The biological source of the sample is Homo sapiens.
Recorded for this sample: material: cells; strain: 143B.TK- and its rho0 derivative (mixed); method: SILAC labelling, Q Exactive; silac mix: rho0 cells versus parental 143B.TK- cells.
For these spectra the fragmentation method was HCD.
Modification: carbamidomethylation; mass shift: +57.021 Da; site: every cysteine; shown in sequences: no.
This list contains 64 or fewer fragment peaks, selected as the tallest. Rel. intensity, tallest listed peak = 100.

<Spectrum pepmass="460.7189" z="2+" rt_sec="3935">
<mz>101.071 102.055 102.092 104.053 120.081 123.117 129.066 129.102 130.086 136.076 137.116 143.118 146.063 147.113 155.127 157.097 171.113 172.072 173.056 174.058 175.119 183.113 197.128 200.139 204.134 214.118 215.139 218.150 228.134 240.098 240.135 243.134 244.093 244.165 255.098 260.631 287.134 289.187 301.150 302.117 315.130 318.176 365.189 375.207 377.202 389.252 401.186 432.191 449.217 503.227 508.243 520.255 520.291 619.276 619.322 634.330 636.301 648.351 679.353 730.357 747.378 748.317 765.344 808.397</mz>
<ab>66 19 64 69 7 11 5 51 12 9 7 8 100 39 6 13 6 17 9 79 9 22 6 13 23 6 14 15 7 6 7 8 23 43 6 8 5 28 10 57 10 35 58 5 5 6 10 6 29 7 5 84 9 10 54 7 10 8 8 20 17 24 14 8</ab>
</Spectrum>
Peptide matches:
1. (+42.01)-MQVAMNGK, probability 0.99
Modified residues: acetylation on the N-terminus | Calculated monoisotopic mass: 919.4256 Da | Protein match: Aspartyl aminopeptidase (DNPEP, Q9ULA0) | Residues: 11-18 | Measured neutral mass: 919.423 Da
Peaks accounted for:
101.071  imm. Q
104.053  imm. M
129.102  y1-H2O
130.086  y1-NH3
143.118  VA-CO internal
146.063  a1
147.113  y1
171.113  VA internal
172.072  NG internal
174.058  b1
200.139  QV-CO internal
204.134  y2
228.134  QV internal
260.631  y5++
301.150  y3-NH3
302.117  b2
318.176  y3
401.186  b3
432.191  y4-NH3
449.217  y4
503.227  y5-NH3
520.255  y5
619.322  y6
730.357  y7-NH3
747.378  y7